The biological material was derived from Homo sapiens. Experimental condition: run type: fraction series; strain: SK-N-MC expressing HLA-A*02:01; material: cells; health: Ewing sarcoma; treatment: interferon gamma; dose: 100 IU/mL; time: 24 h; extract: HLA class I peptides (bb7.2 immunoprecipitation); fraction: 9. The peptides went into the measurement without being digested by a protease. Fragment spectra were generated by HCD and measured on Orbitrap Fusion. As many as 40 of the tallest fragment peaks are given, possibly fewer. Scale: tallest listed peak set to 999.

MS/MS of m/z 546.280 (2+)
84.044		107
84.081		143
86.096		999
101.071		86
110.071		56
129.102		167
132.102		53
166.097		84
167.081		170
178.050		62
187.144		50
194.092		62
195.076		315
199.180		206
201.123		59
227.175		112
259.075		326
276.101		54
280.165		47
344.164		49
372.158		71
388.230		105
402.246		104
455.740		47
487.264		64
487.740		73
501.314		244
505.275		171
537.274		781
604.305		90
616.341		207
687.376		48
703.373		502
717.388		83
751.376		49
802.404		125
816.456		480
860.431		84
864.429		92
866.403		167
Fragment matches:
84.044: immonium Q-NH3
86.096: immonium L/I
101.071: a1
201.123: int. LS
259.075: b2-NH3
276.101: b2
372.158: b3-NH3
388.230: y3
487.740: b8++
501.314: y4
537.274: prec-H2O++
616.341: y5
703.373: y6
816.456: y7
Interpretation: QM[+15.9949]LSDLNRV
Assignment confidence: 99%
Mods: oxidation on M2
Calculated mass: 1090.5441 Da
Backbone bonds with an ion: 6 of 8
Neutral mass: 1090.545 Da
Stretches of unproven order: Q1-M2, N7-R8